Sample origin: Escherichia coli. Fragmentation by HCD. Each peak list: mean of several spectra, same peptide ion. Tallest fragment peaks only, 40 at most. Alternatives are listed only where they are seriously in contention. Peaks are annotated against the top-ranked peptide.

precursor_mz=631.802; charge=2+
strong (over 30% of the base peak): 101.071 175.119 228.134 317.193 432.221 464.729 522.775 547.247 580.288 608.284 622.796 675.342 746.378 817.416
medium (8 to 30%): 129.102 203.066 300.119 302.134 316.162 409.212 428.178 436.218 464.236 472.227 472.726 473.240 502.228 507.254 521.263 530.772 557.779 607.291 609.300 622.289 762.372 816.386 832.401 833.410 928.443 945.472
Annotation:
- 175.12: y1
- 317.19: y3
- 432.22: y4
- 547.25: y5
- 675.34: y6
- 746.38: y7
- 817.42: y8
- 409.21: y8^2+
- 530.77: y10^2+
- 203.07: b2
- 302.13: b3
- 472.73: y9-NH3^2+
- 428.18: b4-H2O
- 622.80: prec-H2O^2+
Candidate: SDVQ(ox)AAKDDAAR
Conf.: secure, 99%
Not ruled out: -
Mods: oxidation on Q4; Backbone bonds with an ion: 9 of 11; Protein: Major outer membrane lipoprotein Lpp (lpp, P69776)